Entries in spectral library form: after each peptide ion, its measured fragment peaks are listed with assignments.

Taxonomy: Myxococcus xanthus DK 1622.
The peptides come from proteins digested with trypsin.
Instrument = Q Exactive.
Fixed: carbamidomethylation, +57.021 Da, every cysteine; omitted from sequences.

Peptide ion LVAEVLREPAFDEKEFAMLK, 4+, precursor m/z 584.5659
185.165 : 1.00 [a2]
213.160 : 0.26 [b2]
866.475 : 0.22 [y7]
1128.571 : 0.21
909.460 : 0.20
738.383 : 0.19 [y6]
201.087 : 0.18 [AE internal]
260.197 : 0.18 [y2]
708.368 : 0.18 [y18^3]
698.380 : 0.18
598.413 : 0.17
171.113 : 0.16 [VA internal]
173.092 : 0.15 [AE-28 internal]
503.757 : 0.14
300.155 : 0.14 [VAE internal]
175.119 : 0.14
997.640 : 0.13
1257.615 : 0.13 [y10]
286.139 : 0.13
609.347 : 0.11 [y5]
769.517 : 0.11
201.124 : 0.11
705.370 : 0.11
1013.545 : 0.10
489.261 : 0.10 [y8-18^2]
768.522 : 0.10
240.134 : 0.09
697.480 : 0.09
597.411 : 0.09
962.008 : 0.08 [y16^2]
399.222 : 0.08 [VAEV internal]
1110.547 : 0.07 [y9]
867.465 : 0.07
852.437 : 0.06
471.263 : 0.06
720.367 : 0.06 [y6-18]
861.505 : 0.06
741.388 : 0.06 [y19^3]
391.237 : 0.06 [y3]
829.420 : 0.06
498.263 : 0.06 [y8^2]
928.491 : 0.06 [b16-18^2]
739.400 : 0.06
1014.534 : 0.05
1274.641 : 0.05
462.274 : 0.05 [y4]
173.128 : 0.05
371.192 : 0.03
197.128 : 0.03
569.343 : 0.03
470.261 : 0.03
169.097 : 0.03 [PA internal]
882.607 : 0.03
912.458 : 0.03
567.306 : 0.03
1228.647 : 0.03
433.743 : 0.03 [y7^2]
995.523 : 0.03 [y8]
233.129 : 0.03
1006.519 : 0.03
1027.025 : 0.03
912.973 : 0.03
348.155 : 0.03 [EFA internal]
696.475 : 0.02
Probability: 99%